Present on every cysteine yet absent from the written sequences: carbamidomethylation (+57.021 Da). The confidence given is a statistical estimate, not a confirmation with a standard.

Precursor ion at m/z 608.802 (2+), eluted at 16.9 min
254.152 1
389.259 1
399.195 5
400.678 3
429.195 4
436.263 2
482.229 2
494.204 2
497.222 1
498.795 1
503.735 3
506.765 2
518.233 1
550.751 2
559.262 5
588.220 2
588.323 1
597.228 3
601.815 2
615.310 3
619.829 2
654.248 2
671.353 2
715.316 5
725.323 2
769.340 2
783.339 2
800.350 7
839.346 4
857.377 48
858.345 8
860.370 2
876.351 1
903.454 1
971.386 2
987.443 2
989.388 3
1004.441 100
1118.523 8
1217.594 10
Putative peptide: VIFGGETNHDK [99%]
Formula: C53H81N15O18
Theoretical neutral mass: 1215.5884 Da
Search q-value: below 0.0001
Species: Flavobacterium johnsoniae
Observed mass: 1215.589 Da
Explained peaks: y3 399.20, y7 800.35, y7(2+) 400.68, y8 857.38, y8(2+) 429.20, y9 1004.44, y10(2+) 559.26, y6-H2O 725.32, y7-NH3 783.34, y9-NH3(2+) 494.20, y10-NH3(2+) 550.75

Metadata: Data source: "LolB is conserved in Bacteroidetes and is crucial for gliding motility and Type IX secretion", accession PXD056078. The sample is from Flavobacterium johnsoniae. The sample was digested using trypsin. Instrument of acquisition: timsTOF Pro.